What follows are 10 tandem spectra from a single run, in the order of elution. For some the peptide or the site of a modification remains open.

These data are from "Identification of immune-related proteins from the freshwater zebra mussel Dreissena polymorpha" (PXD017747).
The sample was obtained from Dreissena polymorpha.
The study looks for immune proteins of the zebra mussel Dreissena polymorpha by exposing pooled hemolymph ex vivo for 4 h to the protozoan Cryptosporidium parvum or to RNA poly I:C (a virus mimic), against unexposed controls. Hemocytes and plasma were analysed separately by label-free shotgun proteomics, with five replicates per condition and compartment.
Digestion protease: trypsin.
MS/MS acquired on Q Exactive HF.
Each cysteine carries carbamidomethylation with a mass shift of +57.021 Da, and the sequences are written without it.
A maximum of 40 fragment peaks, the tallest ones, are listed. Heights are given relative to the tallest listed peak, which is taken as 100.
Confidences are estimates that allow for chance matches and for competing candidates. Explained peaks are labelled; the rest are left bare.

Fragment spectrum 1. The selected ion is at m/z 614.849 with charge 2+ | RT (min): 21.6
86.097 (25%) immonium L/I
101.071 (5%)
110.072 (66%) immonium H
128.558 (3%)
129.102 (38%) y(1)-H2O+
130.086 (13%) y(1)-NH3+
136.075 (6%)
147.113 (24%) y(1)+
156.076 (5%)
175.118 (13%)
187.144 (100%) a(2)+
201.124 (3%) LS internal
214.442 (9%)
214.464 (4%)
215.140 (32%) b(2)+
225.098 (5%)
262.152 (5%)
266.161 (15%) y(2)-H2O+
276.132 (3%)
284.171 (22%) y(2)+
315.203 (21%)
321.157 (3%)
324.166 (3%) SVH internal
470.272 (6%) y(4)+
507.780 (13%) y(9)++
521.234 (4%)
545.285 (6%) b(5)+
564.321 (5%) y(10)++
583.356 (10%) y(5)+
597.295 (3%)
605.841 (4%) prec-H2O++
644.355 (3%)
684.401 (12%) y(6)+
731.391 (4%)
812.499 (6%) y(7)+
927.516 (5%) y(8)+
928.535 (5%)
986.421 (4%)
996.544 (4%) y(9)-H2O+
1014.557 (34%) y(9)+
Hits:
- TLSDKTLSVHK (0.99)
Monoisotopic mass: 1227.6823 Da | Intensity explained: 81%

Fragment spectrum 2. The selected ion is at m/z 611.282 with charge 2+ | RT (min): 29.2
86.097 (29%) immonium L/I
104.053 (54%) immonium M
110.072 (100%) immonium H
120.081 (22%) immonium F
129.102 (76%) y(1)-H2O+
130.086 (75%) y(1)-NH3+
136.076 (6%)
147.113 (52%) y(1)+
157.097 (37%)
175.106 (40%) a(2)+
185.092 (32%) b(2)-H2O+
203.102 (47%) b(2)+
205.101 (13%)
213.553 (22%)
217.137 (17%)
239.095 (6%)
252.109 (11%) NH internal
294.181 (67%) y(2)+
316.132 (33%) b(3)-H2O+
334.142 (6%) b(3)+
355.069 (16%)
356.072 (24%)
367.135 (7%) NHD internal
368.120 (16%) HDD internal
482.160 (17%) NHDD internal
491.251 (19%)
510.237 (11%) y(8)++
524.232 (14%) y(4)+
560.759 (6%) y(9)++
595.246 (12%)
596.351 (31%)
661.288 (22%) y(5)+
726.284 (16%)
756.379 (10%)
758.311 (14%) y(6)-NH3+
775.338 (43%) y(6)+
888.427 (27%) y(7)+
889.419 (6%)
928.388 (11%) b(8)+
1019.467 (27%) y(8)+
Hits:
- TTMINHDDFK (0.99)
Monoisotopic mass: 1220.5496 Da | Intensity explained: 78%

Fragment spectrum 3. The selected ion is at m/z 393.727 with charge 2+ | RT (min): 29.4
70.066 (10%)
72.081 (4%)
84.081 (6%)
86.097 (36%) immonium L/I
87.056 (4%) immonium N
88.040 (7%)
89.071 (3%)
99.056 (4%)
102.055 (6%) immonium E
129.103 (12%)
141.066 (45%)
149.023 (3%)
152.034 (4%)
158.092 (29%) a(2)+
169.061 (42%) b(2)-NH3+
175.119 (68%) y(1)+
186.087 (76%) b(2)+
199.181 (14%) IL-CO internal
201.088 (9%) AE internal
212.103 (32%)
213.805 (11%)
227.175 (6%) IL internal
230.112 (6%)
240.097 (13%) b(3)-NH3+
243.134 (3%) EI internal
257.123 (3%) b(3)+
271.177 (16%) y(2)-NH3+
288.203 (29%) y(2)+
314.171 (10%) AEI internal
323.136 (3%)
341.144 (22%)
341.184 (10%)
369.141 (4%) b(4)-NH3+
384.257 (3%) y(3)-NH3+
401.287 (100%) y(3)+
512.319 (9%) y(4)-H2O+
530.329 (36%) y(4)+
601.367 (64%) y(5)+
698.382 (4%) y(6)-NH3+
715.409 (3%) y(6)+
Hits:
- ANAEILR (0.35)
- ANAELIR (0.30)
- ANAELLR (0.30)
Mass alone cannot separate the I and L versions.

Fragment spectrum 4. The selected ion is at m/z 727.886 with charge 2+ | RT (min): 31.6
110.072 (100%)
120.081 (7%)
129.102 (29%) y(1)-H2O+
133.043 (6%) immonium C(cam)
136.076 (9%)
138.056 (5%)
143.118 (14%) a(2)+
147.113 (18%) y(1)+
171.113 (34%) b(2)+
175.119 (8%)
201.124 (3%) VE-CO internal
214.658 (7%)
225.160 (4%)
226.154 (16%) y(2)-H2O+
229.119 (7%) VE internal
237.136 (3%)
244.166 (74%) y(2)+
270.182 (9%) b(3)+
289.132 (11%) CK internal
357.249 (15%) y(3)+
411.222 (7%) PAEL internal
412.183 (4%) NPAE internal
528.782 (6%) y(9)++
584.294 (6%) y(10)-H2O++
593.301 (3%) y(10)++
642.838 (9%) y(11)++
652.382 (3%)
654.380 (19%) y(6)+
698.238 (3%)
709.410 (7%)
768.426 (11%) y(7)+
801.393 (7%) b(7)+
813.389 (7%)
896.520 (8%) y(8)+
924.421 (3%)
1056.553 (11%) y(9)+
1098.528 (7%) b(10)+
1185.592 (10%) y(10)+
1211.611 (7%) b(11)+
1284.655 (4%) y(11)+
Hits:
- VAVECKNPAELPK (0.99)
Monoisotopic mass: 1453.7599 Da | Intensity explained: 68% | Species: Dreissena polymorpha

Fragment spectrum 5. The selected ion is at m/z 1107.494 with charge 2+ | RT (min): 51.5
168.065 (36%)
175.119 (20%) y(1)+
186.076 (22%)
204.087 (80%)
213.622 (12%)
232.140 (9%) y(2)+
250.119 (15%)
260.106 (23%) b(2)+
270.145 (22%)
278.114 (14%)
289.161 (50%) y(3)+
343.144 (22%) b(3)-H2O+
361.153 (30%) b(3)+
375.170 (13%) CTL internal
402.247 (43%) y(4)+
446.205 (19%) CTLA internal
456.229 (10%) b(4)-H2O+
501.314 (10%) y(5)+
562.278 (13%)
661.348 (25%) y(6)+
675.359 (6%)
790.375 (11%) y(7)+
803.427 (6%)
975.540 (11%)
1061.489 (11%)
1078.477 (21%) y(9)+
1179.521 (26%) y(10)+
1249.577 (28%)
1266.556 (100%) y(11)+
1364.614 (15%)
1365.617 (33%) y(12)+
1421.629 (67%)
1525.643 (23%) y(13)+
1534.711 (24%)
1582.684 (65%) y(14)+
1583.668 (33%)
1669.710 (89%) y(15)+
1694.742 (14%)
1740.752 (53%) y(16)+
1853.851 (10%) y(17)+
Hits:
- VCTLASGCVSTCQECVIGGR (0.99)
Monoisotopic mass: 2212.9697 Da | Intensity explained: 62% | Species: Dreissena polymorpha

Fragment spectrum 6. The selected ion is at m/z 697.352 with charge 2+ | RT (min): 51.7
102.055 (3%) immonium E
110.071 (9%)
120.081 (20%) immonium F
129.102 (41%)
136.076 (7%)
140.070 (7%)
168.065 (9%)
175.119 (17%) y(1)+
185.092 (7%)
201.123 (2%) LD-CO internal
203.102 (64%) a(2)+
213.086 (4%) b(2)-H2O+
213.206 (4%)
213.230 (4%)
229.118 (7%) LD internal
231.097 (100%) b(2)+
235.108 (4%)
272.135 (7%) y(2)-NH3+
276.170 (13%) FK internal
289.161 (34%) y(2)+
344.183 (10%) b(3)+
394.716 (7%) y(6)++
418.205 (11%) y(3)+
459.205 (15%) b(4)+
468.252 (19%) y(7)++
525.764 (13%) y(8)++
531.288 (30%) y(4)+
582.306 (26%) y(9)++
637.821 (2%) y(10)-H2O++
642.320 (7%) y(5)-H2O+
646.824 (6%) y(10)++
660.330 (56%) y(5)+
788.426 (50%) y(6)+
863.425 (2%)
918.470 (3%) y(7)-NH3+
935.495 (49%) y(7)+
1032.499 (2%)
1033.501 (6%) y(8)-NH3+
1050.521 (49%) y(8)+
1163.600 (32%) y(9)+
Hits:
- TELDFKELENR (0.99)
Monoisotopic mass: 1392.6885 Da | Intensity explained: 87% | Species: Dreissena polymorpha

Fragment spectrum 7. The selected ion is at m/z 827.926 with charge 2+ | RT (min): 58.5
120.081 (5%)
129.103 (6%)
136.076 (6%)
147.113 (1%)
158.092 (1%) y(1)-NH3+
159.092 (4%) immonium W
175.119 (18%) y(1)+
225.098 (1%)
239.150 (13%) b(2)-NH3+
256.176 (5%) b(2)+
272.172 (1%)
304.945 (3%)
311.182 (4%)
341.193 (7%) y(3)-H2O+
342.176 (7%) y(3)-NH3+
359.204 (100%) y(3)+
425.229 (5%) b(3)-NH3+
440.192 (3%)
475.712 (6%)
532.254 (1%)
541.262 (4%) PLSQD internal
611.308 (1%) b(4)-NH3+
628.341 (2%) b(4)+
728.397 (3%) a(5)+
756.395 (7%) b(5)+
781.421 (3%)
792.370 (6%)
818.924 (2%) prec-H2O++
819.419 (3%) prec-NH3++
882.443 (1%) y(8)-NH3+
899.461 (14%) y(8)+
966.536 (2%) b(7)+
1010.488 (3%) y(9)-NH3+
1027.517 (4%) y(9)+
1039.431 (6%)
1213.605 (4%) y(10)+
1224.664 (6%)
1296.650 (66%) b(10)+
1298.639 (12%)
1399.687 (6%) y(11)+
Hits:
- VRWWQPLSQDPSR (0.99)
Monoisotopic mass: 1653.8376 Da | Intensity explained: 80%

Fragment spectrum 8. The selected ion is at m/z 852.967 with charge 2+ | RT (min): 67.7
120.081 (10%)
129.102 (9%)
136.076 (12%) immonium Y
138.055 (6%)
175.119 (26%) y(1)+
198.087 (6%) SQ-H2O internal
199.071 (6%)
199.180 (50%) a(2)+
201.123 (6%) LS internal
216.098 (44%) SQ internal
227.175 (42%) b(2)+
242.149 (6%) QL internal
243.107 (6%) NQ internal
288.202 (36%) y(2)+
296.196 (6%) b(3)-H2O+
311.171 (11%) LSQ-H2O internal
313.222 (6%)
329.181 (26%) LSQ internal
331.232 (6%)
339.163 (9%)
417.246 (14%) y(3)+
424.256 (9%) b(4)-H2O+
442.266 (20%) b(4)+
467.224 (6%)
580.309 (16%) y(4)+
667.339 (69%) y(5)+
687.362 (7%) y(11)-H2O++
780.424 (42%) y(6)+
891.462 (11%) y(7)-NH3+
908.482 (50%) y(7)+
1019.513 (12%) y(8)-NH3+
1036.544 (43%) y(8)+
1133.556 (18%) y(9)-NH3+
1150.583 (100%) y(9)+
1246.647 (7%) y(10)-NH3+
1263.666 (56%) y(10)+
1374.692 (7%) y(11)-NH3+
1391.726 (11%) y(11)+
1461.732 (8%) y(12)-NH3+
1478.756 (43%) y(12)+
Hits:
- ILSQLNQQISYELR (0.99)
Monoisotopic mass: 1703.9206 Da | Intensity explained: 93% | Species: Dreissena polymorpha

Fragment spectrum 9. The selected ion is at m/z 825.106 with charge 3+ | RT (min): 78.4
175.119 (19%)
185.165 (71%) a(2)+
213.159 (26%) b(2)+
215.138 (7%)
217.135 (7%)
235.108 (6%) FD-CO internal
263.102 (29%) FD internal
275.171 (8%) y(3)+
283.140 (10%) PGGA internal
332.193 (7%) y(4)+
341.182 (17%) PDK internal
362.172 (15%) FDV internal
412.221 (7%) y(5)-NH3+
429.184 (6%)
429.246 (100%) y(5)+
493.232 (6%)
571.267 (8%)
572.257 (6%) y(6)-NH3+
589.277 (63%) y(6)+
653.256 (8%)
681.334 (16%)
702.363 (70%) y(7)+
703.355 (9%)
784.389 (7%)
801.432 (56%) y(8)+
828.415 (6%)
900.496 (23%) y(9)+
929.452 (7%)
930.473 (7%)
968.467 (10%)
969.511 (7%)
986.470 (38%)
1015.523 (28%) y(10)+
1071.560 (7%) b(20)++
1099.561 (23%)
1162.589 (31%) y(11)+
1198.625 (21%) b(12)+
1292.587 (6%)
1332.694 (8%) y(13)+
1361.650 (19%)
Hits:
- IVPDKALSDTTGIFDVVICPGGAK (0.99)
Monoisotopic mass: 2472.2934 Da | Intensity explained: 74% | Species: Dreissena polymorpha

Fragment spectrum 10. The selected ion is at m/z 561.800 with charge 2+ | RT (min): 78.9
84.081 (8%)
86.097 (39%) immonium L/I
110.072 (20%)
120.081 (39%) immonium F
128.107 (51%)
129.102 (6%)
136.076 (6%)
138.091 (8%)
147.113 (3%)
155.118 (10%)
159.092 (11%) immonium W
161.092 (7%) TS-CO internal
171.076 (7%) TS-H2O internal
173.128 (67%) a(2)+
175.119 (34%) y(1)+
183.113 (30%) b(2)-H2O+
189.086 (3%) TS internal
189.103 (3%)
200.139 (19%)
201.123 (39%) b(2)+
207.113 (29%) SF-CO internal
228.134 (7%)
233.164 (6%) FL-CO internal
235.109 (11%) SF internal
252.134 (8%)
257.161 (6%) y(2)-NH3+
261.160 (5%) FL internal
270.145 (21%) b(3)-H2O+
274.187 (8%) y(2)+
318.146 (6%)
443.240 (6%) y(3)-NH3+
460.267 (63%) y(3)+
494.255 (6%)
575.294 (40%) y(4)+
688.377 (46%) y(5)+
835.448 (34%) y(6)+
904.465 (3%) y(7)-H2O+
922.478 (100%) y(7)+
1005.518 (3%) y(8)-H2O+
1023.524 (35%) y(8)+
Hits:
- VTSFLDWVR (0.99)
Monoisotopic mass: 1121.5869 Da | Intensity explained: 81% | Species: Dreissena polymorpha